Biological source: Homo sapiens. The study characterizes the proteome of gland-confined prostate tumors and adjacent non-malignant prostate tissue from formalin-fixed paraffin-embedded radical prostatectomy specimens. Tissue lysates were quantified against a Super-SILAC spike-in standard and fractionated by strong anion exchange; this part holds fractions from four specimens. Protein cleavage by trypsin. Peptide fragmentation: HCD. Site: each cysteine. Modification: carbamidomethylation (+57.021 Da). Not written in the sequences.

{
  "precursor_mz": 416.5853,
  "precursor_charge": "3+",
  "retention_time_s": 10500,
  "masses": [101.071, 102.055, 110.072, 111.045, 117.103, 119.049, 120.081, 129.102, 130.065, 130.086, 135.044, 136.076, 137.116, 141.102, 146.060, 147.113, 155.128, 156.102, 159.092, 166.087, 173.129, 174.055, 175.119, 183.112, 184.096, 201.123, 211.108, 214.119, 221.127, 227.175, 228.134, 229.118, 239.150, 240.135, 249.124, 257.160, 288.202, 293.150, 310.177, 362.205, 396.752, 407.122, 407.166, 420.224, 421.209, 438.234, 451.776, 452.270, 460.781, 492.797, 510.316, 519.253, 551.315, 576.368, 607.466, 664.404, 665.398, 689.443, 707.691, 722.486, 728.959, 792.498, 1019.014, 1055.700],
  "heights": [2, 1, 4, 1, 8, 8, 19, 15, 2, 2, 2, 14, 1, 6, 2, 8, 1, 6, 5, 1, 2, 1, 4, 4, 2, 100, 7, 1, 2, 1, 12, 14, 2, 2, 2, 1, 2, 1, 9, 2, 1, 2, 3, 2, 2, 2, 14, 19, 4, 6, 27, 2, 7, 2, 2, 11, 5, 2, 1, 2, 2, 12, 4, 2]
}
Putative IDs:
* DIVQKLLQYK (0.99)
Modified residues: none; Molecular formula: C58H98N14O16; Calculated mass: 1246.7285 Da; Precursor mass error: +4.4 ppm; Explained intensity: 66%; Backbone bonds with an ion: 8 of 9; Neutral mass: 1246.734 Da; Order not fixed by the main ion series: D1-I2
Peak identities: y1 at 147.11 | y2 at 310.18 | y3 at 438.23 | y4 at 551.32 | y5 at 664.40 | y6 at 792.50 | y6 2+ at 396.75 | y7 2+ at 460.78 | y8 2+ at 510.32 | b2 at 229.12 | y1-H2O at 129.10 | y1-NH3 at 130.09 | y2-NH3 at 293.15 | y3-H2O at 420.22 | y3-NH3 at 421.21 | y7-NH3 2+ at 452.27 | b2-H2O at 211.11 | a2 at 201.12 | LL internal at 227.18 | VQ internal at 228.13 | QK internal at 257.16 | Imm-Q at 101.07 | Imm-Y at 136.08